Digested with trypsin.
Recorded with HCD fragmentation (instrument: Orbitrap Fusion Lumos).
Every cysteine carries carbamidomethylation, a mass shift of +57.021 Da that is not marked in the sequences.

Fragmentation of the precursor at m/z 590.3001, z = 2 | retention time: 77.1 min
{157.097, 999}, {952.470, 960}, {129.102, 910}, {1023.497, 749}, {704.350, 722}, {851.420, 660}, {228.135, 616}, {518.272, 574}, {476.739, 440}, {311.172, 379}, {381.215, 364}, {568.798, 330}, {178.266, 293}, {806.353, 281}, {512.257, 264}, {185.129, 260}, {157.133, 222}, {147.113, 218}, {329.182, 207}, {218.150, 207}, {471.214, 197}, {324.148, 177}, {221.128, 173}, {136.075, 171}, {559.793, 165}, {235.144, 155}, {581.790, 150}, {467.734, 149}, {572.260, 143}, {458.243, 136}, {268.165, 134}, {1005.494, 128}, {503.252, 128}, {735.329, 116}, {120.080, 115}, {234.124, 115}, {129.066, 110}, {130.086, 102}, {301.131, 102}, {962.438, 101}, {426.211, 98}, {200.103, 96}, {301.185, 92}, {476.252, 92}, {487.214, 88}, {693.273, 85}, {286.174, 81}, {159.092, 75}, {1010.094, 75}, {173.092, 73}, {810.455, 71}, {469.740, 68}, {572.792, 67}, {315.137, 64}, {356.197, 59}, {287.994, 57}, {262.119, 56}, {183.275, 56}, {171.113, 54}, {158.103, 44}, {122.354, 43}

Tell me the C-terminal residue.
K (lysine).

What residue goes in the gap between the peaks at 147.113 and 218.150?
The residue mass of alanine (A) is 71.037, which matches the gap of 71.037.

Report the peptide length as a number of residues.
Residues: 9.

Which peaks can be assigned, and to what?
120.080: F immonium; 129.102: a1; 130.086: y1-NH3; 136.075: Y immonium; 147.113: y1; 157.097: b1; 159.092: W immonium; 173.092: AT internal; 218.150: y2; 228.135: b2; 301.131: HY internal; 301.185: a3; 311.172: b3-H2O; 324.148: WH internal; 329.182: b3; 381.215: y3; 426.211: y6++; 458.243: b4-H2O; 467.734: y7-H2O++; 471.214: FWH internal; 476.252: b4; 476.739: y7++; 503.252: y8-H2O++; 512.257: y8++; 518.272: y4; 572.260: TFWH internal; 581.790: p-NH3++; 704.350: y5; 851.420: y6; 952.470: y7; 962.438: b7; 1005.494: y8-H2O; 1023.497: y8

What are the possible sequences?
[Carbamyl]-LATFWHYAK 90%

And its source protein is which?
ATP synthase F(0) complex subunit g, mitochondrial (Atp5mg, Q9CPQ8), residues 27 to 35.

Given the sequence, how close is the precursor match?
The computed m/z is 590.3009; the error is therefore -1.4 ppm.

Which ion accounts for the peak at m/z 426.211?
m/z 426.211 is labelled y6++, which refers to the last 6 residues (FWHYAK), charge 2+.

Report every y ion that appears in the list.
y1, y2, y3, y4, y5, y6, y7 and y8.